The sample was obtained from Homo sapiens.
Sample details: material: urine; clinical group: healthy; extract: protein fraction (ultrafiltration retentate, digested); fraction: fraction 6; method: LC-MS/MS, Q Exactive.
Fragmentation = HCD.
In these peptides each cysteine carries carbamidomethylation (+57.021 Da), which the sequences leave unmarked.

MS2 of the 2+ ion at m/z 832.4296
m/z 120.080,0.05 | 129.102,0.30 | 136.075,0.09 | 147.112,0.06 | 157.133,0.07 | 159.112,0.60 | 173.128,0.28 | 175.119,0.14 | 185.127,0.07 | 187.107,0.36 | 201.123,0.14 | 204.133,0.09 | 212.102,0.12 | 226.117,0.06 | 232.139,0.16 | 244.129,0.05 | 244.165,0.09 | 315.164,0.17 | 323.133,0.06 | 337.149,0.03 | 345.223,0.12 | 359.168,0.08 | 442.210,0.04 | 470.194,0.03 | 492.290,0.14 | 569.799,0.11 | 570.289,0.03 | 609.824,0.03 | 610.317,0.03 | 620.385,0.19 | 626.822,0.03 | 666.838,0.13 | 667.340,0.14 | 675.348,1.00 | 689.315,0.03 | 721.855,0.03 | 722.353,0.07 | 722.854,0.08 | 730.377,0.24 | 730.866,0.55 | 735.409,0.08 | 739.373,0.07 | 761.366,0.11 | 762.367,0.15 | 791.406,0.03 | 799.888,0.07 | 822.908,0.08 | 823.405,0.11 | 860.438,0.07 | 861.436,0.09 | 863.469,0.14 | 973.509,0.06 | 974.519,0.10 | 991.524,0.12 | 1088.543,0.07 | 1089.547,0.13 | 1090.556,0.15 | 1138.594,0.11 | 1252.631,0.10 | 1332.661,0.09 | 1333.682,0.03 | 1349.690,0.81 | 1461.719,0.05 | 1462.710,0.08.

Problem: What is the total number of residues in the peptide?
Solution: 14 amino acid residues.

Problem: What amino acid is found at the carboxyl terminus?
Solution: R = arginine.

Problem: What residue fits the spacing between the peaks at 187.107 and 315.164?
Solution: Measured gap 128.057 versus residue mass 128.059: a match to glutamine (Q).

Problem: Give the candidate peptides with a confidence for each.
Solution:
1. SVQPNFQQDKFLGR (99%)

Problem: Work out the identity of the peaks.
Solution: 120.080 [imm(F)]; 159.112 [a2]; 175.119 [y1]; 187.107 [b2]; 212.102 [internal PN]; 226.117 [internal QP]; 232.139 [y2]; 244.129 [internal DK]; 315.164 [b3]; 345.223 [y3]; 359.168 [internal PNF]; 492.290 [y4]; 569.799 [y9++]; 620.385 [y5]; 626.822 [y10++]; 666.838 [y11-NH3++]; 667.340 [y11-NH3++ iso1]; 675.348 [y11++]; 730.377 [y12-H2O++]; 730.866 [y12-NH3++]; 735.409 [y6]; 739.373 [y12++]; 863.469 [y7]; 973.509 [y8-H2O]; 991.524 [y8]; 1138.594 [y9]; 1252.631 [y10]; 1332.661 [y11-NH3]; 1349.690 [y11]

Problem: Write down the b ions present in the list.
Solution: b2 and b3.

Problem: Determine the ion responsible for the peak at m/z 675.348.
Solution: m/z 675.348 is due to y11++, that is, the last 11 residues (PNFQQDKFLGR), charge 2+.

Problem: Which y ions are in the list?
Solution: y1, y2, y3, y4, y5, y6, y7, y8, y9, y10, y11 and y12.

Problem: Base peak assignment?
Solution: The signal at m/z 675.348 is annotated y11++: the last 11 residues (PNFQQDKFLGR), charge 2+.